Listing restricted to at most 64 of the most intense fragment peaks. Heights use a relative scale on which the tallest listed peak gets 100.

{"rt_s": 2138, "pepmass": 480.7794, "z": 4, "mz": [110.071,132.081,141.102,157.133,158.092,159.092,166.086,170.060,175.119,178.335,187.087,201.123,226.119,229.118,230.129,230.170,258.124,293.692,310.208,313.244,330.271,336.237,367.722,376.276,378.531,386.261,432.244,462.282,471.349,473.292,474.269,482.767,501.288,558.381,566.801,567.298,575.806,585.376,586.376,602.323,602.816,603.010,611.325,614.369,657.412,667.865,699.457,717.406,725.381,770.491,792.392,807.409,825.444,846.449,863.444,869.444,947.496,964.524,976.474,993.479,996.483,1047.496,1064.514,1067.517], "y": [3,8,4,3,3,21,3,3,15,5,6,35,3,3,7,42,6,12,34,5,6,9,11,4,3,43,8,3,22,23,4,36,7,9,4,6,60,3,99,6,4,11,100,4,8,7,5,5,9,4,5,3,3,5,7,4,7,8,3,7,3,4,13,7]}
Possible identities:
1. IK(tmt)DIAWTEDSK(tmt)R, 99%
Explained intensity: 77%
Bond coverage: 10 of 11
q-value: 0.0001
Protein's organism: Homo sapiens
Fragment matches:
- 158.092: y(1)-NH3
- 159.092: imm W
- 175.119: y(1)
- 201.123: internal-DI-CO
- 229.118: internal-DI
- 230.129: internal-AW-CO
- 230.170: tag ion
- 258.124: internal-AW
- 293.692: b(3)²⁺
- 310.208: y(3)²⁺
- 367.722: y(4)²⁺
- 432.244: y(5)²⁺
- 471.349: b(2)
- 473.292: internal-K(tmt)D
- 482.767: y(6)²⁺
- 558.381: a(3)
- 566.801: y(7)-H2O²⁺
- 567.298: y(7)-NH3²⁺
- 575.806: y(7)²⁺
- 586.376: b(3)
- 602.323: y(8)-H2O²⁺
- 602.816: y(8)-NH3²⁺
- 603.010: y(11)³⁺
- 611.325: y(8)²⁺
- 657.412: internal-K(tmt)DIA
- 667.865: y(9)²⁺
- 699.457: b(4)
- 717.406: y(4)-NH3
- 725.381: y(10)²⁺
- 770.491: b(5)
- 846.449: y(5)-NH3
- 947.496: y(6)-NH3
- 964.524: y(6)

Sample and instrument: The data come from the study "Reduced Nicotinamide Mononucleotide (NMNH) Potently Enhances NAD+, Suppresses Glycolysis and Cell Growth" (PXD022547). Species sampled: Homo sapiens. Proteolysis was carried out with trypsin. Tandem mass spectra were obtained on Orbitrap Fusion Lumos by means of HCD fragmentation.